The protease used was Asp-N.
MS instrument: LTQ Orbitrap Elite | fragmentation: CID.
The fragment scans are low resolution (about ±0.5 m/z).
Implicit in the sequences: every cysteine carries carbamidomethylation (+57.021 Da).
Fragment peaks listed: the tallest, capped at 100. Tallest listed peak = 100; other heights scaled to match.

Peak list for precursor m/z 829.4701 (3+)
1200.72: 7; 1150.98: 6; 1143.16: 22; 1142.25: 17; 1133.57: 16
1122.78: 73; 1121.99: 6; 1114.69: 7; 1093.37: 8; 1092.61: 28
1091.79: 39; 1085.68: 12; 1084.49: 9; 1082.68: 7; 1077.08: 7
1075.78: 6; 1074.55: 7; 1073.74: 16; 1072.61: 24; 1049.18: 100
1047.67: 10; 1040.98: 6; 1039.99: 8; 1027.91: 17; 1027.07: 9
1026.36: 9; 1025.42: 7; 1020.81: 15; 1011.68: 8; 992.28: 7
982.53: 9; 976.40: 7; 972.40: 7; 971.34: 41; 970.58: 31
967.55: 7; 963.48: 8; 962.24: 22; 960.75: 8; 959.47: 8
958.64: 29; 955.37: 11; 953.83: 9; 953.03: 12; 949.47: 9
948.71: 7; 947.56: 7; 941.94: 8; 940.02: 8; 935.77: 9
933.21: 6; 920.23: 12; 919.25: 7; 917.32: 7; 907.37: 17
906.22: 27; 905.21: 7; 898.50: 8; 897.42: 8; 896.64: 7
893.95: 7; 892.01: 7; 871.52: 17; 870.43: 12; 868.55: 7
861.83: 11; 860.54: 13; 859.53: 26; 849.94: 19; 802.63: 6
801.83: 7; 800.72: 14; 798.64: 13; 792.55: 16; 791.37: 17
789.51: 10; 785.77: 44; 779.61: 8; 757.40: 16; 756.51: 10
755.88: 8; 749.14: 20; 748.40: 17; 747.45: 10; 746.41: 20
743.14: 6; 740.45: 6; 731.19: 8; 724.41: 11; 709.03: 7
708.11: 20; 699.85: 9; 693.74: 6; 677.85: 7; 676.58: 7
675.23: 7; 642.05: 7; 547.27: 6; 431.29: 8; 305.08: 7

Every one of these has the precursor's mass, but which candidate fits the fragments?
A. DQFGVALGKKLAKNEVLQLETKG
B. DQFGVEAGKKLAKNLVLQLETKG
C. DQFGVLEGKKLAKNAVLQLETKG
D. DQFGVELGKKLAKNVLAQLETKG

DQFGVELGKKLAKNVLAQLETKG, choice D.

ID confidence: 99%
Ions assigned:
305.08 y(3)
708.11 b(13)(2+)
746.41 y(7)
747.45 y(7)+i
789.51 b(7)
791.37 y(22)(3+)
859.53 y(8)
860.54 y(8)+i
906.22 y(17)(2+)
958.64 y(9)
959.47 y(9)+i
970.58 y(18)(2+) or b(18)(2+)
1027.07 b(19)(2+)
1072.61 y(10)
1073.74 y(10)+i
1085.68 b(10)-17
1091.79 b(20)(2+)
1142.25 b(21)(2+)
1200.72 y(11)